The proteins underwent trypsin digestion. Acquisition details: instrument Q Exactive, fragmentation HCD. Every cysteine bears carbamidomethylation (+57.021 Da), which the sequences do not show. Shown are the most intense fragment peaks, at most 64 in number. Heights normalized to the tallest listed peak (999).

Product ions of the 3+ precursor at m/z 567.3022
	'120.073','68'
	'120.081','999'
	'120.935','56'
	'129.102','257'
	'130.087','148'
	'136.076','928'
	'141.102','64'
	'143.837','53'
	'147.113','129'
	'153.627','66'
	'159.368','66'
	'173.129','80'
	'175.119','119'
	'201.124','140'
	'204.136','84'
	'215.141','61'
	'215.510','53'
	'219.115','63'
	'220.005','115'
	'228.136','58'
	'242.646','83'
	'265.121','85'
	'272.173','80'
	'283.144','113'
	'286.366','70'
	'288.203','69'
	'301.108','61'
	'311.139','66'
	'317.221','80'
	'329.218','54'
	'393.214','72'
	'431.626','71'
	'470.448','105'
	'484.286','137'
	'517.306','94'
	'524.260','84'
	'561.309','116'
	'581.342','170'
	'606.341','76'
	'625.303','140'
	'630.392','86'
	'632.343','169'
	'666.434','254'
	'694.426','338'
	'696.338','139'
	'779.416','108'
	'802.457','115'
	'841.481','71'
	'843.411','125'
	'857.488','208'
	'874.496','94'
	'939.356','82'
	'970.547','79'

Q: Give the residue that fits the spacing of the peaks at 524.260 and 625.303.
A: The interval measures 101.043 and matches threonine (T), residue mass 101.048.

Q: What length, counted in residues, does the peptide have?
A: Number of residues: 14.

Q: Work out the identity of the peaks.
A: 120.081: immonium F, 136.076: immonium Y, 694.426: b6, 129.102: y1-H2O, 666.434: a6, 857.488: b7, 581.342: b5, 632.343: y6-CH4SO, 130.087: y1-NH3, 625.303: y5, 696.338: y6, 484.286: b4, 147.113: y1, 843.411: y7, 561.309: y5-CH4SO, 283.144: internal YF-CO, 779.416: y7-CH4SO, 524.260: y4, 242.646: b4 2+, 393.214: y3, 311.139: internal YF, 219.115: internal FA, 329.218: y3-CH4SO

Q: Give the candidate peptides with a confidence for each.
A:
  IVRDPIYFATMM[Oxidation]VK	very likely
  IVRDPIYFATM[Oxidation]MVK	long shot

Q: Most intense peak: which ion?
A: At m/z 120.081: immonium F, corresponding to the immonium ion of phenylalanine.

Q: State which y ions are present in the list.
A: y1, y3, y4, y5, y6 and y7.

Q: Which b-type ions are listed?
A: b4, b5, b6 and b7.